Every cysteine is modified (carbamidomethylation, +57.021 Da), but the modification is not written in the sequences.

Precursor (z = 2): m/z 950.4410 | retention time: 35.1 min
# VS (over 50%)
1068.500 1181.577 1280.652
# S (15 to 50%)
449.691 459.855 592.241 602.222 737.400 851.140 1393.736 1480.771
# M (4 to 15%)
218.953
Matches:
1. DSGCSIVLSEDTFVSQR (prob. 90%)
PTMs: only the fixed ones
Theoretical neutral mass: 1898.8680 Da
Mass error: -0.3 ppm
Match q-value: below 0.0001
Source protein: FHA domain-containing protein FhaB (fhaB, A0A0D8FWB4)
Residues whose order the peaks leave open: D1-C4, S9-D11, T12-R17
Fragment annotation: 602.22 = b6-H2O, 737.40 = y6, 1068.50 = y9, 1181.58 = y10, 1280.65 = y11, 1393.74 = y12, 1480.77 = y13

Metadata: The sample derives from Ferrimicrobium acidiphilum DSM 19497. Conditions of this sample: strain: DSM 19497; material: cells. Peptides were produced with trypsin as the protease. Instrument and fragmentation method: Orbitrap Fusion, HCD.